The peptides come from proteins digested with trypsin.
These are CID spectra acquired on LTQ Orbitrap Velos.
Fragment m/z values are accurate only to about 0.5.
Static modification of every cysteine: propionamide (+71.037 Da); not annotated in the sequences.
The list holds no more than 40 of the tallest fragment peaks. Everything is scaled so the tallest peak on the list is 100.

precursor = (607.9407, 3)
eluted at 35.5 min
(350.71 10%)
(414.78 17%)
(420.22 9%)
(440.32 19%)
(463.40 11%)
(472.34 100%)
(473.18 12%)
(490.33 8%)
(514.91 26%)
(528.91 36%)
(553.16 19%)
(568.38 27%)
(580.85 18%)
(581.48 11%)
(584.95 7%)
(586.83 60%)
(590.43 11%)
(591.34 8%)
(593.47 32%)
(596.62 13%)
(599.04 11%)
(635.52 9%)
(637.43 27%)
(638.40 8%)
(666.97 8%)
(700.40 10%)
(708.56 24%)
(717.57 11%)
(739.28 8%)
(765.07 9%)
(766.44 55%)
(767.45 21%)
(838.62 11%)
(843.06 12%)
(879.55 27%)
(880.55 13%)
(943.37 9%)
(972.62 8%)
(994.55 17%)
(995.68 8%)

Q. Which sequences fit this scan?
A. {"HYHDM[+15.9949]QDIEFTIEK": "almost certain"}

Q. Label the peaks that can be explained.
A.
490.33: y(4)
637.43: y(5)
766.44: y(6)
879.55: y(7)
440.32: y(7) 2+
994.55: y(8)
635.52: y(10) 2+
843.06: y(13) 2+
553.16: b(4)
700.40: b(5)
350.71: b(5) 2+
414.78: b(6) 2+
943.37: b(7)
472.34: b(7) 2+
528.91: b(8) 2+
593.47: b(9) 2+
666.97: b(10) 2+
717.57: b(11) 2+
838.62: b(13) 2+
420.22: b(3)-H2O
463.40: b(7)-H2O 2+
708.56: b(11)-H2O 2+
765.07: b(12)-H2O 2+
638.40: y(5) 13C
767.45: y(6) 13C
880.55: y(7) 13C
995.68: y(8) 13C

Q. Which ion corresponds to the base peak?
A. m/z 472.34 is labelled b(7) 2+, which refers to the first 7 residues (HYHDMQD), charge 2+.